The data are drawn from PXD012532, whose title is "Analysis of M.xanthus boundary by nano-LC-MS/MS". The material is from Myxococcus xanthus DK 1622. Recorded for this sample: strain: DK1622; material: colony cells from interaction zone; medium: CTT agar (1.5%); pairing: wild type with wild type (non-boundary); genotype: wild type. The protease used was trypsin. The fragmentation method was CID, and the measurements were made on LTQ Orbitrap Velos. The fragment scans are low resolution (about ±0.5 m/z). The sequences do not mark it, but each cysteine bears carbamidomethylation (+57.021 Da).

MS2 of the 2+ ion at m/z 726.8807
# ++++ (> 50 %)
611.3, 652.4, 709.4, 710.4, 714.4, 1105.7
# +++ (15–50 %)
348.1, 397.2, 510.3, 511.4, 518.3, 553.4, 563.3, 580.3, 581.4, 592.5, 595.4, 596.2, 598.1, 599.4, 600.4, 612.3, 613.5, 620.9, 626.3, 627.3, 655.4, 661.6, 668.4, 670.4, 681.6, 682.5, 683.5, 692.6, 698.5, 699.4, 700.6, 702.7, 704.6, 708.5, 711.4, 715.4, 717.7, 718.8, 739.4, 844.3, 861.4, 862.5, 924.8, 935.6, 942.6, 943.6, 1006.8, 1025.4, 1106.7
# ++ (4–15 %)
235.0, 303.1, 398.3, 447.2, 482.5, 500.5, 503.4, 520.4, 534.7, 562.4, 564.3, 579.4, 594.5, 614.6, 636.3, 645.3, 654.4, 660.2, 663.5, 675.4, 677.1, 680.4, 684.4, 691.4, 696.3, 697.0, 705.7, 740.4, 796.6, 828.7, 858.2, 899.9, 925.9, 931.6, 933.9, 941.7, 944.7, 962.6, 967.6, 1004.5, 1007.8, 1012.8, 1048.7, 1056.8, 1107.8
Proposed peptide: YAIPFFPVATQQA, 99%
PTMs: none
Monoisotopic mass: 1451.7449 Da
Cleavages seen: 6 of 12
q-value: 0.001
Species: Myxococcus xanthus
Specificity: one end was not made by the enzyme
Ions assigned:
b2	235.0
y4	447.2
y5	518.3
y7	714.4
y7+i	715.4
b6	739.4
b6+i	740.4
y8	861.4
y8+i	862.5
b8	935.6
y10	1105.7
y10+i	1106.7